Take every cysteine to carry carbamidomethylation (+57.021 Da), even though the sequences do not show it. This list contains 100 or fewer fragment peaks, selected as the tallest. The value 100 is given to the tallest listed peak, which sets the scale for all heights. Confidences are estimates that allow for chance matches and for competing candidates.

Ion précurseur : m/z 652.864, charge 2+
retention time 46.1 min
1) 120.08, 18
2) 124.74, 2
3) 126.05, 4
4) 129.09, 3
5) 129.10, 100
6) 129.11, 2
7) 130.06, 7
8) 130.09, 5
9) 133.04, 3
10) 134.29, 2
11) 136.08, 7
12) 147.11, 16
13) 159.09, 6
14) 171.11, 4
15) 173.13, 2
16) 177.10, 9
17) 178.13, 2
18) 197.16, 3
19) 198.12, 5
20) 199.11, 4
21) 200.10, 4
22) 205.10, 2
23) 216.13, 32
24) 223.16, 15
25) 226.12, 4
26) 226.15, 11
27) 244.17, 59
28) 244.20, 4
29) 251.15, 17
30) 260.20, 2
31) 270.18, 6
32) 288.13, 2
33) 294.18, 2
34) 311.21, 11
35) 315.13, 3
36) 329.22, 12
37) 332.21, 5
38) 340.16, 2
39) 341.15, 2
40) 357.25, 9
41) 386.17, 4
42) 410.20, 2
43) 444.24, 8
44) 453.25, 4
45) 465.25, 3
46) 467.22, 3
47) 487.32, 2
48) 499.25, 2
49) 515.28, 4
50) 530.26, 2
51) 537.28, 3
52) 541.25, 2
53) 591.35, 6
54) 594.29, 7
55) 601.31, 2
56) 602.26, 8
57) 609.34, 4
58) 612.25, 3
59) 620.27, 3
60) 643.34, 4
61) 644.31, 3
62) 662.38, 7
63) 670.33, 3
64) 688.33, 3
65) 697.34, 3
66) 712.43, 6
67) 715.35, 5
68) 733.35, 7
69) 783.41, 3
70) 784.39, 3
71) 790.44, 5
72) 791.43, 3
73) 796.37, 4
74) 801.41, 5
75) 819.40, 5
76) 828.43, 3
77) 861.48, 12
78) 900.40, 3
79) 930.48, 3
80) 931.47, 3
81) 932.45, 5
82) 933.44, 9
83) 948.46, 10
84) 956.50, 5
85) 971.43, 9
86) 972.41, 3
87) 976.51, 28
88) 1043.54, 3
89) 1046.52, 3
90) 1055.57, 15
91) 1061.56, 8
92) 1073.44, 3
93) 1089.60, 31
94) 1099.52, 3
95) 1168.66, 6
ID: SKLDAQASFLPK, probability 99%
Backbone bonds with an ion: 11 of 11
Measured neutral mass: 1303.713 Da
Termini: one end was not made by the enzyme
Residues the ladder does not order: none
What each peak is: 147.11 y1, 244.17 y2, 357.25 y3, 591.35 y5, 662.38 y6, 790.44 y7, 861.48 y8, 976.51 y9, 1089.60 y10, 609.34 y11++, 216.13 b2, 329.22 b3, 444.24 b4, 515.28 b5, 643.34 b6, 801.41 b8, 948.46 b9, 1061.56 b10, 129.10 y1-H2O, 130.09 y1-NH3, 226.15 y2-H2O, 198.12 b2-H2O, 199.11 b2-NH3, 311.21 b3-H2O, 697.34 b7-NH3, 783.41 b8-H2O, 784.39 b8-NH3, 930.48 b9-H2O, 1043.54 b10-H2O, 200.10 AQ internal, 315.13 DAQ internal, 386.17 DAQA internal, 120.08 immonium F, 931.47 b9-H2O isotope

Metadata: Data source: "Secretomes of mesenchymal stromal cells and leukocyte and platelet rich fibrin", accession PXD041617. This sample is of Homo sapiens origin. The sample: material: L-PRF conditioned medium; extract: conditioned medium, 3 kDa ultrafiltration. Digestion enzyme: trypsin. Spectra from LTQ Orbitrap Elite, fragmentation method HCD.